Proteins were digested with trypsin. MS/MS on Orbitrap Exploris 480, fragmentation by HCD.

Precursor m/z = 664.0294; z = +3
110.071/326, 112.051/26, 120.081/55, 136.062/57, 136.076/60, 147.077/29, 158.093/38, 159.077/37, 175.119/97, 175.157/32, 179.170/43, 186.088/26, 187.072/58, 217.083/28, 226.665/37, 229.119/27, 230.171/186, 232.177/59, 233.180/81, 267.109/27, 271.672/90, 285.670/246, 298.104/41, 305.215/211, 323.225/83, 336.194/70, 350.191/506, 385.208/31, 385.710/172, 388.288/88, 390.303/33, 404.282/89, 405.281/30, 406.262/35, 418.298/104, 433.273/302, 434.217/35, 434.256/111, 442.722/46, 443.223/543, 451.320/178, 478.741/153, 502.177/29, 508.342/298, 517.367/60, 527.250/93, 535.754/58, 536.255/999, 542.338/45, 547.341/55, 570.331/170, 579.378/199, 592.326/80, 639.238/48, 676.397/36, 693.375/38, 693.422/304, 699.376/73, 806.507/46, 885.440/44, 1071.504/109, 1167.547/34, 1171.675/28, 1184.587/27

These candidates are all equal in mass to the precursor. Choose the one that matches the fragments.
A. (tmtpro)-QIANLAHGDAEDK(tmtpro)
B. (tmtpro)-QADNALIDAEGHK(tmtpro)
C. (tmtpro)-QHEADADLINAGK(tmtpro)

(tmtpro)-QHEADADLINAGK(tmtpro), option C.

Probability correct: 99%
Peak labels: b7²⁺ (536.255), b5²⁺ (443.223), b3²⁺ (350.191), immonium H (110.071), y4 (693.422), b1 (433.273), y2 (508.342), b2²⁺ (285.670), whole tag (305.215), y3 (579.378), y1 (451.320), b4²⁺ (385.710), b2 (570.331), b6²⁺ (478.741), b7 (1071.504), b7-H2O²⁺ (527.250), b3 (699.376), internal AD (187.072), y5 (806.507), a2 (542.338), b5 (885.440), internal NA-CO (158.093), internal AD-CO (159.077), y4-NH3 (676.397), b5-H2O²⁺ (434.217), a1 (405.281), internal HE (267.109), b8 (1184.587), internal DL (229.119), internal NA (186.088)